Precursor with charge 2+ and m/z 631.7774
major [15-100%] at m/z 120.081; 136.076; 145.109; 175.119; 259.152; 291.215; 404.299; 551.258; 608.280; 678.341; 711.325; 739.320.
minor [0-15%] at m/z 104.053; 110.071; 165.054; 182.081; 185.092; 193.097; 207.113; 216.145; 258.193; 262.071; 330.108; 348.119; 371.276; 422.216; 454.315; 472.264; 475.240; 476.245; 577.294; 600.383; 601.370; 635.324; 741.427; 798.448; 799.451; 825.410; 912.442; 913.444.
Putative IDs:
1) [+144.1021]-NYEGMIDNY [very high]
Calculated mass: 1261.5407 Da
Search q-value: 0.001
Species: Mus musculus
Precursor neutral mass: 1261.540 Da
Order not shown by the fragments: I6-N8
Peak labels: 182.081 y1; 259.152 b1; 422.216 b2; 551.258 b3; 608.280 b4; 739.320 b5; 711.325 a5; 104.053 M immonium; 136.076 Y immonium; 145.109 cleaved tag

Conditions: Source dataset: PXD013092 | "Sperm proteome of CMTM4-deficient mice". The sample originates from Mus musculus. Conditions of this sample: material: sperm; itraq mix: Cmtm4 knockout and wild type. The protease here was trypsin. The instrument in this experiment was Q Exactive.